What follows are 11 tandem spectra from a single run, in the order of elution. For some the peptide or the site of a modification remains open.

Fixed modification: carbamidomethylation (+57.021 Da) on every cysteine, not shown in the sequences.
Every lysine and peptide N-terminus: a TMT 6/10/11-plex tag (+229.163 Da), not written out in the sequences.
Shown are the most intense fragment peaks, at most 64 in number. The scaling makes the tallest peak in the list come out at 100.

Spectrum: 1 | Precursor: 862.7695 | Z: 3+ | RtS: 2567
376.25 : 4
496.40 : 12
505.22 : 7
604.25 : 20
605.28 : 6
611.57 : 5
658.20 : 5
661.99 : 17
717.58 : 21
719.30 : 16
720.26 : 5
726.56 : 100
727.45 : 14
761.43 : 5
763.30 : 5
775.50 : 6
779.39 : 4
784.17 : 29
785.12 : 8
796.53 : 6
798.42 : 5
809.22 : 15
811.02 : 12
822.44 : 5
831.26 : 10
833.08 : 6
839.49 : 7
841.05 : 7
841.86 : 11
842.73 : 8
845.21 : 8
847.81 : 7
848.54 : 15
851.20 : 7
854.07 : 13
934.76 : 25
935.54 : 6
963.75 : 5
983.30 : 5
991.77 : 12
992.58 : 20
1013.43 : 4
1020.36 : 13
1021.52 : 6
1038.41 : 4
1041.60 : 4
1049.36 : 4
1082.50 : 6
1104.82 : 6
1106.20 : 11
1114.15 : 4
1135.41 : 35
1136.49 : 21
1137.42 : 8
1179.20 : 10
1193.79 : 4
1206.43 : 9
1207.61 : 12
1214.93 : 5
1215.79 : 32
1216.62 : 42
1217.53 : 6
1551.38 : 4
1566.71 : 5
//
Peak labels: y1 376.25; y2 505.22; y4^2 496.40; y6^2 611.57; y8^2 726.56; y9 1566.71; y9^2 784.17; y10^2 848.54; y12^2 934.76; b3 604.25; b4 719.30; b7 1020.36; b8 1135.41; b12^2 798.42; b14^2 1041.60; b15^2 1106.20; y8-H2O^2 717.58; y10-H2O^2 839.49; y7^2 or y13^3 661.99; y13^2 or y4 991.77; b3 13C 605.28; b4 13C 720.26; b7 13C 1021.52; b8 13C 1136.49
Assignment: MQN(+0.98)DTAEN(+0.98)ETTEKEEK
Posterior probability: 0.80
Close rivals: MQ(+0.98)NDTAEN(+0.98)ETTEKEEK - 0.15
Positional isomers that this scan does not fully resolve.

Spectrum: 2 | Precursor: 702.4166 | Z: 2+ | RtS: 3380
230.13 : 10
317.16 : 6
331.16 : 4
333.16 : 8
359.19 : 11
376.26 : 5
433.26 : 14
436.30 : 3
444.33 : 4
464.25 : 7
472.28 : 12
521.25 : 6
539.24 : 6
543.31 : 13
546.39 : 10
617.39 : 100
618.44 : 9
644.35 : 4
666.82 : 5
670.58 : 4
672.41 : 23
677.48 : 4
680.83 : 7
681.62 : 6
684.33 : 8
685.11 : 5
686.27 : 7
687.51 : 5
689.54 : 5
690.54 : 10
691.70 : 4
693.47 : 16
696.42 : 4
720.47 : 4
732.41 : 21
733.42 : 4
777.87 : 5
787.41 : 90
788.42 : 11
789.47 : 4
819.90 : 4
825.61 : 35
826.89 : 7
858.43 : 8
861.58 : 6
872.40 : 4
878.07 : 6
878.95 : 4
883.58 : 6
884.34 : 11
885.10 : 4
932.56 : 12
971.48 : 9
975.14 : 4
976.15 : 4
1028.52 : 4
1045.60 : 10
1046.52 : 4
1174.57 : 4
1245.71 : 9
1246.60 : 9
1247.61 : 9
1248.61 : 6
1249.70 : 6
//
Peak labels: y1 376.26; y2 433.26; y3 546.39; y4 617.39; y5 732.41; y6 861.58; y7 932.56; y8 1045.60; b1 359.19; b2 472.28; b3 543.31; b4 672.41; b5 787.41; b6 858.43; b7 971.48; a1 331.16; a2 444.33; a4 644.35; precursor-H2O^2 693.47; y4 13C 618.44; y5 13C 733.42; b5 13C 788.42; y8 13C 1046.52
Assignment: EIAEN(+0.98)ALGK
Posterior probability: 0.99
Close rivals: none
Precursor error: +8.0 ppm
Backbone bonds with an ion: 8 of 8

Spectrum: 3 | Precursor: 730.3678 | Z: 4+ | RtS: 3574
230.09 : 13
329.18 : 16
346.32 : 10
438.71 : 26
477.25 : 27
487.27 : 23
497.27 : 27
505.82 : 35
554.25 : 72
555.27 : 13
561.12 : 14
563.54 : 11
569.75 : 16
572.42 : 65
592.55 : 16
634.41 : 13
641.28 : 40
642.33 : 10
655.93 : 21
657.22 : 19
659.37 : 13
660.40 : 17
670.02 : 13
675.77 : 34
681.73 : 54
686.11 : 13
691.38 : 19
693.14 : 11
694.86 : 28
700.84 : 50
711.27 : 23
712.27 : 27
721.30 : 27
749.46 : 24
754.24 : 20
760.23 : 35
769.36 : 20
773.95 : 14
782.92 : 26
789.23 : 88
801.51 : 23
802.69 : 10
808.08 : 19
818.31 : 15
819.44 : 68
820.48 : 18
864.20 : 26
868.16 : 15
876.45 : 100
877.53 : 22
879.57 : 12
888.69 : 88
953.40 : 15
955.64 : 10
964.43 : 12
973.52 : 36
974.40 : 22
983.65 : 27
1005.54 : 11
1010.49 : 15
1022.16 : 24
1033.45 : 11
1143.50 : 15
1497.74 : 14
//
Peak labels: y3 329.18; y5 497.27; y6 554.25; y7 641.28; y8 712.27; y9 769.36; y11 953.40; y11^2 477.25; y12 1010.49; y12^2 505.82; y13^2 569.75; y14^2 634.41; y16^2 711.27; y20^2 888.69; y23^2 1022.16; b5 691.38; b5^2 346.32; b6 819.44; b7 876.45; b10 1143.50; b10^2 572.42; b14 1497.74; b14^2 749.46; b19^2 983.65; y20-H2O^2 879.57; y22-H2O^2 964.43; b6-H2O 801.51; b8 or y22^2 973.52; y6 13C 555.27; y7 13C 642.33; b6-H2O 13C 802.69; b6 13C 820.48; b7 13C 877.53
Assignment: GFSGLQGPP(+15.99)GPP(+15.99)GSPGEQGPSGASGPAGPR
Posterior probability: 0.65
Close rivals: none

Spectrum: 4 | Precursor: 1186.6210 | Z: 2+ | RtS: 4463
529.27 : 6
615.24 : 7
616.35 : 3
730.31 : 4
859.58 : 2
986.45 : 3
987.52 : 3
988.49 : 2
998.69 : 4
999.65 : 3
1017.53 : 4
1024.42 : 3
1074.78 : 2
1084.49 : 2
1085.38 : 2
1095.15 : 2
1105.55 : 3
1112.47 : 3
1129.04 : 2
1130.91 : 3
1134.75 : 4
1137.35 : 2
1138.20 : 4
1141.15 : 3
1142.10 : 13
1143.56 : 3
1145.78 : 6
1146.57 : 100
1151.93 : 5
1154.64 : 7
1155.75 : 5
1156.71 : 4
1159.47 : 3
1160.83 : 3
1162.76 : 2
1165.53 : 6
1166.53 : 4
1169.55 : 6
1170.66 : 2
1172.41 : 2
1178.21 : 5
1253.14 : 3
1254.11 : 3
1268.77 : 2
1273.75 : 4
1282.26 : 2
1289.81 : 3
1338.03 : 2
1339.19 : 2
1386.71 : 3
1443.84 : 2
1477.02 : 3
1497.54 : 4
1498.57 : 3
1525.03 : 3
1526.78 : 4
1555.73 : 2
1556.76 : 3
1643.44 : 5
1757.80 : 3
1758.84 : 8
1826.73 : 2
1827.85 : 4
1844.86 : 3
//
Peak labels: y6 615.24; y7 730.31; y9 987.52; y15 1555.73; b3 529.27; b14 1757.80; y17-NH3 1826.73; y6 13C 616.35
Assignment: IADQCPSSLAIQEN(+0.98)ANALAR
Posterior probability: 0.15
Close rivals: IADQ(+0.98)CPSSLAIQENANALAR - 0.15; IADQCPSSLAIQENAN(+0.98)ALAR - 0.05
Positional isomers that this scan does not fully resolve.

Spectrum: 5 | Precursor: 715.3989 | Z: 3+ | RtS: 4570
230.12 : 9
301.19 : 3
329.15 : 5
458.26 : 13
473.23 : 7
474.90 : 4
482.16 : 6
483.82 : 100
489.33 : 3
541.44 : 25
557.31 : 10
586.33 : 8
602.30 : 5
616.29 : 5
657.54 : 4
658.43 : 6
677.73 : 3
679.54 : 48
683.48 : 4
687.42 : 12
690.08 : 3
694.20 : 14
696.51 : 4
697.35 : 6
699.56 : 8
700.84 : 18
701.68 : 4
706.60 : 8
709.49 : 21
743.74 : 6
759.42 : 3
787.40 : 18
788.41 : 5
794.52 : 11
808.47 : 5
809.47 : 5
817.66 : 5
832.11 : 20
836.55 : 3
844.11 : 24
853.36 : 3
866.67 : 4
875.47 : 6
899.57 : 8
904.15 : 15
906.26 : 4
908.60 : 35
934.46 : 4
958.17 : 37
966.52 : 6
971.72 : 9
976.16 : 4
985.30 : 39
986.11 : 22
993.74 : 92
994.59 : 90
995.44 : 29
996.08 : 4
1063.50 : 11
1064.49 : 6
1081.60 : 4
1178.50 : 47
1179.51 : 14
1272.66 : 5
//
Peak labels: none made
Assignment: no confident match

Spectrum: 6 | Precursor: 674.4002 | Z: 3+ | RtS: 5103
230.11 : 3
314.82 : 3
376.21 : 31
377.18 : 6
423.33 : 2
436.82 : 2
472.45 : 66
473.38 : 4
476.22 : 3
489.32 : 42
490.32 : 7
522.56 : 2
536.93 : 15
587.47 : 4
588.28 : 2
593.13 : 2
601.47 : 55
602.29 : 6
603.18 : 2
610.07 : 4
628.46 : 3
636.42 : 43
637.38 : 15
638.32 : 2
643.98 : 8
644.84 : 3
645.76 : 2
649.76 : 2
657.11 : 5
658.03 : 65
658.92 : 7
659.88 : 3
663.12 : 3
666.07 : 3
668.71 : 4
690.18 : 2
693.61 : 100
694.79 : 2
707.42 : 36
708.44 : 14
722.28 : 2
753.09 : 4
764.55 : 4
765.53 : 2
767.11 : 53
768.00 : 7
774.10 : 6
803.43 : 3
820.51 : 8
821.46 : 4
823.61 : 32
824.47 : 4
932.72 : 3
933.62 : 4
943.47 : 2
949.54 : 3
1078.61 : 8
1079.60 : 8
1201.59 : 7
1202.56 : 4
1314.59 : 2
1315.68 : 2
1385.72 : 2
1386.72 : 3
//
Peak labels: y1 376.21; y2 489.32; y3 636.42; y4 707.42; y5 820.51; y6 949.54; y7 1078.61; b3 628.46; b3^2 314.82; b6 943.47; b6^2 472.45; b7^2 536.93; b8 1201.59; b8^2 601.47; b9 1314.59; b9^2 658.03; b10 1385.72; b10^2 693.61; b11^2 767.11; b12^2 823.61; y5-NH3 803.43; y1 13C 377.18; y2 13C 490.32; y3 13C 637.38; y4 13C 708.44; y5 13C 821.46; b8 13C 1202.56; b9 13C 1315.68
Assignment: RIESLN(+0.98)EEIAFLK
Posterior probability: 0.95
Close rivals: none
Precursor error: +8.8 ppm
Backbone bonds with an ion: 8 of 12

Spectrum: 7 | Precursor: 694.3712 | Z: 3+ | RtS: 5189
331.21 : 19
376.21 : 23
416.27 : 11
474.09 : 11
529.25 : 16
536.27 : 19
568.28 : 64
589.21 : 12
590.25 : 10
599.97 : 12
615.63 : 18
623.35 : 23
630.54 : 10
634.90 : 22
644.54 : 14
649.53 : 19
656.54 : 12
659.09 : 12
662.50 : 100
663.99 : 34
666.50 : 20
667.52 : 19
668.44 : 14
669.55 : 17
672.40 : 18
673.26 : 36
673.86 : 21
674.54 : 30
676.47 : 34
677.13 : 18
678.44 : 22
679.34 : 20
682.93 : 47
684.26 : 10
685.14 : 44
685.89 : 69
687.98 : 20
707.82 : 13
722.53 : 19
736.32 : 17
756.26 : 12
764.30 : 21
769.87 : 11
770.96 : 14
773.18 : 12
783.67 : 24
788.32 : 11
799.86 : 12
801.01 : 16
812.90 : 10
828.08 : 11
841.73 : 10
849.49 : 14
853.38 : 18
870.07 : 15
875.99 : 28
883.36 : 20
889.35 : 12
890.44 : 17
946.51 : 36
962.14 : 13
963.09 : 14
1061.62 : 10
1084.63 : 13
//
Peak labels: y1 376.21; y2 536.27; y4 736.32; y5 849.49; y6 946.51; y7 1061.62; y8^2 599.97; y9^2 656.54; b5 883.36; b7^2 568.28; b9^2 673.26; b12^2 853.38
Assignment: YN(+0.98)DFLHDPLSLCK
Posterior probability: 0.90
Close rivals: none
Precursor error: +10.2 ppm
Backbone bonds with an ion: 8 of 12

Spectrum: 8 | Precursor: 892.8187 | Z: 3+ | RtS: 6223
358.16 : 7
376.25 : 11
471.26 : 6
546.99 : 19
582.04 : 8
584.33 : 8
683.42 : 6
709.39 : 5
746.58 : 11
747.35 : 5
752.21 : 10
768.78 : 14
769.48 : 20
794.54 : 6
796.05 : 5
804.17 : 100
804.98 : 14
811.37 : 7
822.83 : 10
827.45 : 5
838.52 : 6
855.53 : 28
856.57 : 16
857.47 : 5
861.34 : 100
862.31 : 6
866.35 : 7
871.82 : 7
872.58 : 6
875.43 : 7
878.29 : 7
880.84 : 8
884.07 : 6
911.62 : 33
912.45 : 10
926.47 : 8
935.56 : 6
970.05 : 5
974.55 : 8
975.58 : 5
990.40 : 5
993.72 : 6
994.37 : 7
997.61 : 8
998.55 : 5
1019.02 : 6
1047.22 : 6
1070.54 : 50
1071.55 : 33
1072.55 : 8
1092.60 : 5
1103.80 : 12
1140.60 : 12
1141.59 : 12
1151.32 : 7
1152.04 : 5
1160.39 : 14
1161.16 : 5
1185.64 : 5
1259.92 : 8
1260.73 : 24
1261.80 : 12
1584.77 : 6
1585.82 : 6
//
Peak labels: y1 376.25; y4 709.39; y7 1070.54; y8 1185.64; y11^2 768.78; y14^2 911.62; y17^2 1047.22; y18^2 1103.80; y19^2 1160.39; b1 358.16; b2 471.26; b3 584.33; b4 683.42; b6 855.53; b9 1140.60; b12^2 746.58; b13^2 804.17; b6-NH3 838.52; b17-H2O^2 1019.02; b18-H2O^2 1092.60; a6 827.45; y16^2 or a8 997.61; b6 13C 856.57; y7 13C 1071.55
Assignment: QILVGDIGDTVEDPYTSFVK plus a sodium ion in place of a proton (+21.982 Da), site not determined
Posterior probability: 0.90
Close rivals: none

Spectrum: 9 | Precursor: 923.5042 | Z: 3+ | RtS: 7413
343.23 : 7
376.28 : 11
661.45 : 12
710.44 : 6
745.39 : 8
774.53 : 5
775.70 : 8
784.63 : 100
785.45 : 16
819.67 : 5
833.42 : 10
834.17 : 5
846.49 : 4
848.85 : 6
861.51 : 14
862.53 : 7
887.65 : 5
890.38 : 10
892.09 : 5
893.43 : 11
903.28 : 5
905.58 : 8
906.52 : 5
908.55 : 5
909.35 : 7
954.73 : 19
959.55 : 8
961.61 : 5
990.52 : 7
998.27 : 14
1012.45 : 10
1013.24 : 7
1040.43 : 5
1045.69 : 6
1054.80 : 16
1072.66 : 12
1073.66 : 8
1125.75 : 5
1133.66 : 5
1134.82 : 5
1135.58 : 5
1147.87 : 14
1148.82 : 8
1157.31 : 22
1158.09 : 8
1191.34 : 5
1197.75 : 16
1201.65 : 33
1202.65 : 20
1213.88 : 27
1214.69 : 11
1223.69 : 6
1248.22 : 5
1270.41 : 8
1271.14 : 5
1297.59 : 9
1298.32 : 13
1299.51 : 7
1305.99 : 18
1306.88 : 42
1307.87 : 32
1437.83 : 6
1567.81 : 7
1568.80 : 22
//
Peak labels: none made
Assignment: unknown

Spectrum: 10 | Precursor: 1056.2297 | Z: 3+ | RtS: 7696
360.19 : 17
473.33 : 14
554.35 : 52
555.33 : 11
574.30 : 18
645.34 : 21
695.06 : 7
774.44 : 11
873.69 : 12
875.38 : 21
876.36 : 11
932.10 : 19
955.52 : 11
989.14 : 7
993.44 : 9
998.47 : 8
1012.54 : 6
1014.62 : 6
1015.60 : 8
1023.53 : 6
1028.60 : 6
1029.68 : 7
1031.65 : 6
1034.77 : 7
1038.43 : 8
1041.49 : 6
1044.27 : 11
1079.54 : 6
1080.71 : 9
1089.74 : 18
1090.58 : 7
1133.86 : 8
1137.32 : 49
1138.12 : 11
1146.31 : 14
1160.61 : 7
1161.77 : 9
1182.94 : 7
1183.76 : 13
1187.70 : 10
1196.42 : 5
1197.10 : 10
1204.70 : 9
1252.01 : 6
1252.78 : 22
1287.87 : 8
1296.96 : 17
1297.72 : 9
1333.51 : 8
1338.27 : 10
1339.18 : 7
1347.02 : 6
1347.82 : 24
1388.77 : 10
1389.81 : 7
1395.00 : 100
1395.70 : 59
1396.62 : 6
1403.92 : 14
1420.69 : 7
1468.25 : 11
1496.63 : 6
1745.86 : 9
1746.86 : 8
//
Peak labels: y3 360.19; y4 473.33; y5 574.30; y6 645.34; y7 774.44; y8 875.38; y11 1204.70; y13 1420.69; b3 554.35; b9 1160.61; b11 1388.77; b14 1745.86; b14^2 873.69; b19^2 1146.31; b20^2 1197.10; b22^2 1296.96; b24^2 1403.92; b25^2 1468.25; b18-H2O^2 1080.71; b19-H2O^2 1137.32; b22-H2O^2 1287.87; b23-H2O^2 1338.27; b24-H2O^2 1395.00; b3 13C 555.33; y8 13C 876.36; b11 13C 1389.81; b14 13C 1746.86
Assignment: NPLPPIDLADIEDLSEDTLTEATLQGR via the M+1 peak
Posterior probability: 0.90
Close rivals: N(+0.98)PLPPIDLADIEDLSEDTLTEATLQGR - 0.05
The extra dalton could be deamidation or an isotope peak.
Backbone bonds with an ion: 12 of 26

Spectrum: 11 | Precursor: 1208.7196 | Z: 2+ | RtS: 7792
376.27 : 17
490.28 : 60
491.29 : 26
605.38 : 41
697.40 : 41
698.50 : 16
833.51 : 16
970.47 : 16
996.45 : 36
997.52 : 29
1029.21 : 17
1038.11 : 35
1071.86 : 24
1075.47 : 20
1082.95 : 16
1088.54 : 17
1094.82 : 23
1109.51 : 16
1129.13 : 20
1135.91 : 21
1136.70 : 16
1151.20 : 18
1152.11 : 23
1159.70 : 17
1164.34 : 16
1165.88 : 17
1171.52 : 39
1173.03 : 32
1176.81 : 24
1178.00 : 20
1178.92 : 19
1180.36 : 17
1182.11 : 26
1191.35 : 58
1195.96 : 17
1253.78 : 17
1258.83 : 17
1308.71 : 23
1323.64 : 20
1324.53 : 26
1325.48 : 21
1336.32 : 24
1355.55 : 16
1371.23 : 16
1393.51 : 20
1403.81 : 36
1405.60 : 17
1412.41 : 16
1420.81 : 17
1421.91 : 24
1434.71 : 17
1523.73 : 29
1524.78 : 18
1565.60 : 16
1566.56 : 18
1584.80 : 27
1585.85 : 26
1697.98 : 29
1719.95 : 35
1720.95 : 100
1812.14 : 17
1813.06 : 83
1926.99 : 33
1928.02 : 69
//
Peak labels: y1 376.27; y2 490.28; y3 605.38; y5 833.51; y6 996.45; y7 1109.51; y9 1323.64; y11 1523.73; y13 1719.95; b5 697.40; b12 1420.81; b15 1812.14; b16 1926.99; y2 13C 491.29; b5 13C 698.50; y6 13C 997.52; y11 13C 1524.78
Assignment: LPSGLPVSLLTLYLDN(+0.98)NK
Posterior probability: 0.90
Close rivals: LPSGLPVSLLTLYLDNN(+0.98)K - 0.05
Positional isomers that this scan does not fully resolve.
Precursor error: +8.9 ppm
Backbone bonds with an ion: 9 of 17

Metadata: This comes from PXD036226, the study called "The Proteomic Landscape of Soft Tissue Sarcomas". The sample is from Homo sapiens. Sample details: material: formalin-fixed paraffin-embedded tumour tissue; clinical group: soft tissue sarcoma; mixed: 10 sarcoma patient samples plus pooled reference; fraction: high-pH fraction 05. The peptides come from proteins digested with trypsin. How were the spectra acquired? On Orbitrap Fusion Lumos, using CID. The fragment scans are low resolution (about ±0.5 m/z).